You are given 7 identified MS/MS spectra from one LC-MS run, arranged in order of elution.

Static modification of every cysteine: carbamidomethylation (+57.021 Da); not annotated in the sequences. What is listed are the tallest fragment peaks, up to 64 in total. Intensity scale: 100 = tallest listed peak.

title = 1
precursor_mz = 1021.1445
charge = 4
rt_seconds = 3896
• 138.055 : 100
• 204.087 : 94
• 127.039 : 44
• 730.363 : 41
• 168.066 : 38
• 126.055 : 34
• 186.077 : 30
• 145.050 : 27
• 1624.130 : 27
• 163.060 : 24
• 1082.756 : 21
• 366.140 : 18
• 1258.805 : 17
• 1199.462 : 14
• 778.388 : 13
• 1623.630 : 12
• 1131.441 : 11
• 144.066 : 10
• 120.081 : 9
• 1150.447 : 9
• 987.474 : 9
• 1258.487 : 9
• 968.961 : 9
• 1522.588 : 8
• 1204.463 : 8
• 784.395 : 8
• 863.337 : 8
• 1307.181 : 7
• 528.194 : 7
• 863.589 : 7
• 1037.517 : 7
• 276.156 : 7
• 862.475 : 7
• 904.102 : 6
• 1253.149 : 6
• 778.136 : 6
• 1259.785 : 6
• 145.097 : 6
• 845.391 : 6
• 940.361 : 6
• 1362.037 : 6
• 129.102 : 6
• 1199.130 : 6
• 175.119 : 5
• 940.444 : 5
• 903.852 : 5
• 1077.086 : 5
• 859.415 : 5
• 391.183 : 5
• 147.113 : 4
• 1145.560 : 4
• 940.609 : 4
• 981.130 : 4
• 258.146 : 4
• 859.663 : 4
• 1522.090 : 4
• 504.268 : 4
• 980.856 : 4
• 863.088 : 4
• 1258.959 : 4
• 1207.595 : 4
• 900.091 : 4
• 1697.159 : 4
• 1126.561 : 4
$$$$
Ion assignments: 147.113 is y1 | 276.156 is y2 | 391.183 is y3 | 504.268 is y4 | 730.363 is y6 | 845.391 is y7 | 129.102 is y1-H2O | 258.146 is y2-H2O | 138.055 is HexNAc fragment oxonium | 144.066 is HexNAc fragment oxonium | 168.066 is HexNAc-2H2O oxonium | 186.077 is HexNAc-H2O oxonium | 204.087 is HexNAc oxonium | 366.140 is HexHexNAc oxonium | 528.194 is Hex2HexNAc oxonium | 863.088 is Y2 4+ | 1082.756 is Y1 3+ | 1131.441 is Y1+Fuc 3+ | 1150.447 is Y2 3+ | 1199.130 is Y2+Fuc 3+ | 1204.463 is Y3 3+ | 1258.487 is Y4 3+ | 1522.090 is Y0 2+ | 1623.630 is Y1 2+ | 120.081 is imm F | 863.337 is Y2 4+ isotope | 863.589 is Y2 4+ 2nd isotope | 1199.462 is Y2+Fuc 3+ isotope | 1522.588 is Y0 2+ isotope | 1624.130 is Y1 2+ isotope
Ranked matches:
1) FSCEPCNCHN[+1038.3751]HTTECTYDPEIDEK | 90%
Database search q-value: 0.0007
Protein match: Laminin subunit alpha (A0A8R2LYW9)
Residues: 321-344
Taxon: Bombyx mori
Order not shown by the fragments: F1-Y17, P19-E20

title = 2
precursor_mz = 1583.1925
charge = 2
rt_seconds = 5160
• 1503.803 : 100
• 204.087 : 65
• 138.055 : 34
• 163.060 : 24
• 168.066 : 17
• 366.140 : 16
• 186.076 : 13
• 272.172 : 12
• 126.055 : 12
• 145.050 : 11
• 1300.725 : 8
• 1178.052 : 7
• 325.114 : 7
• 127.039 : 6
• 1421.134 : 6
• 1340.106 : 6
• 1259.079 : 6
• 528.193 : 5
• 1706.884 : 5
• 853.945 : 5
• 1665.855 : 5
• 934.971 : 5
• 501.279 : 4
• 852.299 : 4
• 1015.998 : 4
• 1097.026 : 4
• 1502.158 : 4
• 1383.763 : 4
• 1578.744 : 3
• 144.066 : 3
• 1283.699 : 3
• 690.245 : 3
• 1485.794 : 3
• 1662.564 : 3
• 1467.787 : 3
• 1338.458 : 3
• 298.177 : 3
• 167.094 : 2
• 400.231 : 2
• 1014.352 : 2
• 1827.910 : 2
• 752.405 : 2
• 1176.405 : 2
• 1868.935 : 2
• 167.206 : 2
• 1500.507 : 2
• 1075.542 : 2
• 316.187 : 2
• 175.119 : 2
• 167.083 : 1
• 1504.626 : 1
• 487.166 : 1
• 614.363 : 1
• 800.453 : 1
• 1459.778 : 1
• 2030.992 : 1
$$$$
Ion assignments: 175.119 is y1 | 272.172 is y2 | 400.231 is y3 | 501.279 is y4 | 614.363 is y5 | 316.187 is b3 | 800.453 is b8 | 298.177 is b3-H2O | 138.055 is HexNAc fragment oxonium | 144.066 is HexNAc fragment oxonium | 168.066 is HexNAc-2H2O oxonium | 186.076 is HexNAc-H2O oxonium | 204.087 is HexNAc oxonium | 366.140 is HexHexNAc oxonium | 528.193 is Hex2HexNAc oxonium | 752.405 is Y1 2+ | 853.945 is Y2 2+ | 934.971 is Y3 2+ | 1015.998 is Y4 2+ | 1097.026 is Y5 2+ | 1300.725 is Y0 | 1503.803 is Y1 | 1706.884 is Y2 | 1868.935 is Y3 | 2030.992 is Y4
Ranked matches:
1) TTLLSGN[+1864.6342]ITQPR | 90%
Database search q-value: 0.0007
Order not shown by the fragments: T1-L3, L4-N7

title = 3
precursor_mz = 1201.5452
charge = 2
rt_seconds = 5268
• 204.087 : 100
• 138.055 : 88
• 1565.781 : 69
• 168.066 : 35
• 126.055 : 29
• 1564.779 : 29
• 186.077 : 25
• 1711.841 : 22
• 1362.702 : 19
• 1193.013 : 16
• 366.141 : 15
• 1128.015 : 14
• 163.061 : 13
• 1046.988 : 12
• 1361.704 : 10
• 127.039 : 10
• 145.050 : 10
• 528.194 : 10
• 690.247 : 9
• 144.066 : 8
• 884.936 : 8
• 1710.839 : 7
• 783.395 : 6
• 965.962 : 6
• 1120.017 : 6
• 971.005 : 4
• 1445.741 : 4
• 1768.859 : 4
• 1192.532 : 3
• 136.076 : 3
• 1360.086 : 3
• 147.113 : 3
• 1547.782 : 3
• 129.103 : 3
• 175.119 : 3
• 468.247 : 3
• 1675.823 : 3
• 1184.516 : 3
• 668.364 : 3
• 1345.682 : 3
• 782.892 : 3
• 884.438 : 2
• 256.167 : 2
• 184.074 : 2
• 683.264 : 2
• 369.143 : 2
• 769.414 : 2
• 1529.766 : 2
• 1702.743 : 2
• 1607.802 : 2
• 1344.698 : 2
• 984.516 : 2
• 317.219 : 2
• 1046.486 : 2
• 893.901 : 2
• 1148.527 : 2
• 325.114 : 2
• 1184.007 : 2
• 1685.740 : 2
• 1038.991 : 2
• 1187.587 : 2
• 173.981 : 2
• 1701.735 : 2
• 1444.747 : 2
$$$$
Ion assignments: 147.113 is y1 | 468.247 is y4 | 668.364 is y6 | 769.414 is y7 | 129.103 is y1-H2O | 138.055 is HexNAc fragment oxonium | 144.066 is HexNAc fragment oxonium | 168.066 is HexNAc-2H2O oxonium | 186.077 is HexNAc-H2O oxonium | 204.087 is HexNAc oxonium | 366.141 is HexHexNAc oxonium | 528.194 is Hex2HexNAc oxonium | 782.892 is Y1 2+ | 884.438 is Y2 2+ | 1046.486 is Y4 2+ | 1361.704 is Y0 | 1564.779 is Y1 | 1710.839 is Y1+Fuc | 136.076 is imm Y | 783.395 is Y1 2+ isotope | 884.936 is Y2 2+ isotope | 1046.988 is Y4 2+ isotope | 1362.702 is Y0 isotope | 1565.781 is Y1 isotope | 1711.841 is Y1+Fuc isotope
Ranked matches:
1) YTLTN[+1038.3751]TSITGYK selected as M+2 | 90%
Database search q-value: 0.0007
Protein match: Uncharacterized protein (A0A8R2HRH5)
Residues: 75-86
Taxon: Bombyx mori
Order not shown by the fragments: Y1-N5, S7-I8, T9-Y11

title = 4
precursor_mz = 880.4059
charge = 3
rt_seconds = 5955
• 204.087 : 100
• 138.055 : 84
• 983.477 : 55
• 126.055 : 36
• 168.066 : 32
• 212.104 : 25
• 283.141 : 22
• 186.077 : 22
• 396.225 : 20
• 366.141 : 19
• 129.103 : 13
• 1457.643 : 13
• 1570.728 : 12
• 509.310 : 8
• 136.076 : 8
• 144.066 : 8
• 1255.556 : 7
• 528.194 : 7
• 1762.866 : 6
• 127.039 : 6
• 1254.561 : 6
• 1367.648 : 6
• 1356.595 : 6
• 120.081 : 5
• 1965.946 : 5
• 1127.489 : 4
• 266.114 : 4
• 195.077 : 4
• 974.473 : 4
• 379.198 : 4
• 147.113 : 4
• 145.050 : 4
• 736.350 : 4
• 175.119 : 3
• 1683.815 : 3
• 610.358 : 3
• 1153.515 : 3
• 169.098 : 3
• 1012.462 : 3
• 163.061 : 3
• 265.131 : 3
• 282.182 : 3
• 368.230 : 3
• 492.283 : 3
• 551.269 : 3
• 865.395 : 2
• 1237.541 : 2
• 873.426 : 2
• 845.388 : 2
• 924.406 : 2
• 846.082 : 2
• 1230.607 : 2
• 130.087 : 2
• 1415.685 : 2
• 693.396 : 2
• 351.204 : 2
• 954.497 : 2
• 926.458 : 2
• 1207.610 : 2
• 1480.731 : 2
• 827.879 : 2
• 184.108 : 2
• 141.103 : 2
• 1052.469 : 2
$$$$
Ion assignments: 147.113 is y1 | 924.406 is y8 | 1052.469 is y9 | 1153.515 is y10 | 1254.561 is y11 | 1367.648 is y12 | 1480.731 is y13 | 212.104 is b2 | 283.141 is b3 | 396.225 is b4 | 509.310 is b5 | 610.358 is b6 | 954.497 is b9 | 1230.607 is b11 | 1415.685 is b13 | 129.103 is y1-H2O | 130.087 is y1-NH3 | 1237.541 is y11-NH3 | 195.077 is b2-NH3 | 265.131 is b3-H2O | 266.114 is b3-NH3 | 379.198 is b4-NH3 | 492.283 is b5-NH3 | 693.396 is b7-H2O | 184.108 is a2 | 368.230 is a4 | 138.055 is HexNAc fragment oxonium | 144.066 is HexNAc fragment oxonium | 168.066 is HexNAc-2H2O oxonium | 186.077 is HexNAc-H2O oxonium | 204.087 is HexNAc oxonium | 366.141 is HexHexNAc oxonium | 528.194 is Hex2HexNAc oxonium | 983.477 is Y1 2+ | 1762.866 is Y0 | 1965.946 is Y1 | 141.103 is internal PA-CO | 169.098 is internal PA | 282.182 is internal PAI | 120.081 is imm F | 1255.556 is y11 isotope
Ranked matches:
1) NPAIITTQDFENASNK, glycosylated (about 876 Da of glycan, composition uncertain) | 90%

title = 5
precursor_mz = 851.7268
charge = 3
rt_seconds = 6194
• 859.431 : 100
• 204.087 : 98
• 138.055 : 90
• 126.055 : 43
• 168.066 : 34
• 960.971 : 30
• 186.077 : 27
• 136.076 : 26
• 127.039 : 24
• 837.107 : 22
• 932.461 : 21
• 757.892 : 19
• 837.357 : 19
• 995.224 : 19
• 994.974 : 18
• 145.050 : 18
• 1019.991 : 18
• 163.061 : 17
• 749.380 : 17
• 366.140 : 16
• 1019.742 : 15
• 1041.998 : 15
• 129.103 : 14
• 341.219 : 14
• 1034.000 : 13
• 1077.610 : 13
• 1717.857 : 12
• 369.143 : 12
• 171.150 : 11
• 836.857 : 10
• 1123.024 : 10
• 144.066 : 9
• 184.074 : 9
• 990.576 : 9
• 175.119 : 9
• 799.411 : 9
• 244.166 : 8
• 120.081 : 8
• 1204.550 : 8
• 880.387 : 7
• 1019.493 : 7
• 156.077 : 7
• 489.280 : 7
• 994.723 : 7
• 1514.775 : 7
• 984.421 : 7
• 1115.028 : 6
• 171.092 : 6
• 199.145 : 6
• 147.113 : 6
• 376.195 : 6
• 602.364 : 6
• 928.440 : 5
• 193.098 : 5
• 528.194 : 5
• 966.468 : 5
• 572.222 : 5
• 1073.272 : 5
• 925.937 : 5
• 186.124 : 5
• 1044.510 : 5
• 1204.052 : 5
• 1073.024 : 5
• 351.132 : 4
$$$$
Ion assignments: 175.119 is y1 | 376.195 is y3 | 489.280 is y4 | 602.364 is y5 | 990.576 is y9 | 1077.610 is y10 | 138.055 is HexNAc fragment oxonium | 144.066 is HexNAc fragment oxonium | 168.066 is HexNAc-2H2O oxonium | 186.077 is HexNAc-H2O oxonium | 204.087 is HexNAc oxonium | 366.140 is HexHexNAc oxonium | 528.194 is Hex2HexNAc oxonium | 757.892 is Y0 2+ | 859.431 is Y1 2+ | 932.461 is Y1+Fuc 2+ | 960.971 is Y2 2+ | 1034.000 is Y2+Fuc 2+ | 1041.998 is Y3 2+ | 1123.024 is Y4 2+ | 1204.052 is Y5 2+ | 1514.775 is Y0 | 1717.857 is Y1 | 120.081 is imm F | 1204.550 is Y5 2+ isotope
Ranked matches:
1) ADNHSGAFLIISNR with an N-glycan of about 1038 Da, composition not settled | 90%

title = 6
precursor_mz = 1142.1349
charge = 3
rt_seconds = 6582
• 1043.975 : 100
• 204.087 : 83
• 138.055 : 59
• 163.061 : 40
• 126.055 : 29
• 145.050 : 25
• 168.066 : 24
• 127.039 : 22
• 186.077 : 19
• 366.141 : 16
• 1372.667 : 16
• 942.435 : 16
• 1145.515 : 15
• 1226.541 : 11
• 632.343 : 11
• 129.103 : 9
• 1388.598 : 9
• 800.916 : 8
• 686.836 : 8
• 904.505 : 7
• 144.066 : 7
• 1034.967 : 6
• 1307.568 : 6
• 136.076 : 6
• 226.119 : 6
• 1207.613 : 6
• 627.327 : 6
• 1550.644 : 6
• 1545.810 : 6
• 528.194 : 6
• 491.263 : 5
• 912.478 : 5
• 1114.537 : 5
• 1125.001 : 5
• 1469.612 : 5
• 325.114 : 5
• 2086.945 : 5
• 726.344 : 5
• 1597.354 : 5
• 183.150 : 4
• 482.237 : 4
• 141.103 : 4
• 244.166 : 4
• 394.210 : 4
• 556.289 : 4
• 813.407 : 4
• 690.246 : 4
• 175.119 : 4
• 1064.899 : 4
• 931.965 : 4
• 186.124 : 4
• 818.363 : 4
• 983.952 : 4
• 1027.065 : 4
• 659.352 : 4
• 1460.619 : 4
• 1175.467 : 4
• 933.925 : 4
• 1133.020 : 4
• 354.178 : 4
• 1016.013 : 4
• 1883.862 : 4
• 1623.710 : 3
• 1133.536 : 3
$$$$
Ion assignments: 556.289 is b5 | 627.327 is b6 | 813.407 is b7 | 912.478 is b8 | 1114.537 is b10 | 1623.710 is b15 | 129.103 is y1-H2O | 138.055 is HexNAc fragment oxonium | 144.066 is HexNAc fragment oxonium | 168.066 is HexNAc-2H2O oxonium | 186.077 is HexNAc-H2O oxonium | 204.087 is HexNAc oxonium | 366.141 is HexHexNAc oxonium | 528.194 is Hex2HexNAc oxonium | 942.435 is Y0 2+ | 1043.975 is Y1 2+ | 1145.515 is Y2 2+ | 1226.541 is Y3 2+ | 1307.568 is Y4 2+ | 1388.598 is Y5 2+ | 1883.862 is Y0 | 2086.945 is Y1 | 136.076 is imm Y
Ranked matches:
1) FTIGHAWVSDYGSSDN[+1540.5285]K | 90%
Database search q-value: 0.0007
Order not shown by the fragments: F1-H5, S9-D10, Y11-D15, N16-K17

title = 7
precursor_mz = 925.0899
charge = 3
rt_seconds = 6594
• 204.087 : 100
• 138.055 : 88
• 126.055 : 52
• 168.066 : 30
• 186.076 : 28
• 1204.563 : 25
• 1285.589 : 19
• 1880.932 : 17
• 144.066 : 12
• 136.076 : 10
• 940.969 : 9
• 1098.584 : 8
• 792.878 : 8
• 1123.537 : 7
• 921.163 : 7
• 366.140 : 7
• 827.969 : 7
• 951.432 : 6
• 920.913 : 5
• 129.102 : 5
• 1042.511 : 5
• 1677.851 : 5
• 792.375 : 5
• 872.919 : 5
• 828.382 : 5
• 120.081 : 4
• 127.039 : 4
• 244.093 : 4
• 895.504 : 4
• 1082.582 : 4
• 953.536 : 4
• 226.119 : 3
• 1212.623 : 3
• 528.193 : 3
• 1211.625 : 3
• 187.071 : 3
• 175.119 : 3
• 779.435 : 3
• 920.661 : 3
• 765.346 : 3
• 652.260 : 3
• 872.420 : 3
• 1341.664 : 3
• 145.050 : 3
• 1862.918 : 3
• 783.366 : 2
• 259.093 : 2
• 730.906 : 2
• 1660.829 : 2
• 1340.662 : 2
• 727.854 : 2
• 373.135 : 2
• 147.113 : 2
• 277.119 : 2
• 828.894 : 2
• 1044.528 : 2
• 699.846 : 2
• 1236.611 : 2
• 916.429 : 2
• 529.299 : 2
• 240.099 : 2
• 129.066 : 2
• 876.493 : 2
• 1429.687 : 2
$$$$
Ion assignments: 147.113 is y1 | 895.504 is y8 | 277.119 is b2 | 783.366 is b6 | 129.102 is y1-H2O | 652.260 is b5-H2O | 765.346 is b6-H2O | 138.055 is HexNAc fragment oxonium | 144.066 is HexNAc fragment oxonium | 168.066 is HexNAc-2H2O oxonium | 186.076 is HexNAc-H2O oxonium | 204.087 is HexNAc oxonium | 366.140 is HexHexNAc oxonium | 528.193 is Hex2HexNAc oxonium | 940.969 is Y1 2+ | 1042.511 is Y2 2+ | 1123.537 is Y3 2+ | 1204.563 is Y4 2+ | 1285.589 is Y5 2+ | 1677.851 is Y0 | 1880.932 is Y1 | 120.081 is imm F | 136.076 is imm Y
Ranked matches:
1) EFYETIPHLTSVN[+1095.3966]K | 90%
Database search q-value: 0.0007
Order not shown by the fragments: E1-F2, Y3-I6, P7-N13

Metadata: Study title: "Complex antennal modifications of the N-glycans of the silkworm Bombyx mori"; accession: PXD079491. The sample was taken from Bombyx mori. Sample details: extract: HILIC glycopeptide enrichment, trypsin in-solution digest. The protein sample was treated with trypsin for digestion. For these measurements the instrument was Q Exactive HF and fragmentation was done by HCD.